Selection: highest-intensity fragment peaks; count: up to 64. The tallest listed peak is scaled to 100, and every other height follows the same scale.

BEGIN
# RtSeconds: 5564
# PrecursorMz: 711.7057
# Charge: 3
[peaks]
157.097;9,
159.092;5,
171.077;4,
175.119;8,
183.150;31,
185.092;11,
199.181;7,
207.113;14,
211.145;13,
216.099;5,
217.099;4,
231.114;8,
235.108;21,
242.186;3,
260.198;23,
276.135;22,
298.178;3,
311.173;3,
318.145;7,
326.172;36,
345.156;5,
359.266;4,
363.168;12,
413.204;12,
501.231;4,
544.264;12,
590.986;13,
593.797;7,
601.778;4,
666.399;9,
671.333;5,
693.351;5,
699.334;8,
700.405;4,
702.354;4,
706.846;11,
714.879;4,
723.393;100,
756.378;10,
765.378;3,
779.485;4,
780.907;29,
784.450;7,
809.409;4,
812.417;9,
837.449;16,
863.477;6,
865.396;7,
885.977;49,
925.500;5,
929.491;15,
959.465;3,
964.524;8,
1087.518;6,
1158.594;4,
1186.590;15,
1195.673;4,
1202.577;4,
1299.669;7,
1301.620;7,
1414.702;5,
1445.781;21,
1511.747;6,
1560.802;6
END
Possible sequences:
  GAFSPLDPSSFSRPEQAVIK, probability 90%
Formula: C96H149N25O30 | Theoretical neutral mass: 2132.0902 Da | Error: +2.4 ppm | Intensity explained: 65% | Backbone bonds with an ion: 7 of 19 | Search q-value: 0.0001 | Protein match: Peptidase M1 leukotriene A4 hydrolase/aminopeptidase C-terminal domain-containing protein (732953, A0A8R2DLU4) | Protein positions: 66-85 | Residues whose order the peaks leave open: G1-F3, P8-A17, I19-K20
Fragment annotation: 157.097 -> internal SP-CO; 183.150 -> internal PL-CO; 185.092 -> internal SP; 207.113 -> internal FS-CO; 211.145 -> internal PL; 217.099 -> internal FS-H2O; 235.108 -> internal FS; 242.186 -> y2-H2O; 260.198 -> y2; 276.135 -> b3; 298.178 -> internal SPL; 326.172 -> internal PLD; 345.156 -> b4-H2O; 359.266 -> y3; 363.168 -> b4; 413.204 -> internal SPLD; 714.879 -> y13-NH3 2+; 723.393 -> y13 2+; 780.907 -> y14 2+; 837.449 -> y15 2+; 885.977 -> y16 2+; 929.491 -> y17 2+; 1445.781 -> y13; 1560.802 -> y14

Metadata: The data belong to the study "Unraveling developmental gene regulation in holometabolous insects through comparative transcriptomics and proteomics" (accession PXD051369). Organism(s): Bombyx mori. Protease used: trypsin. Measured on Orbitrap Exploris 480 (HCD).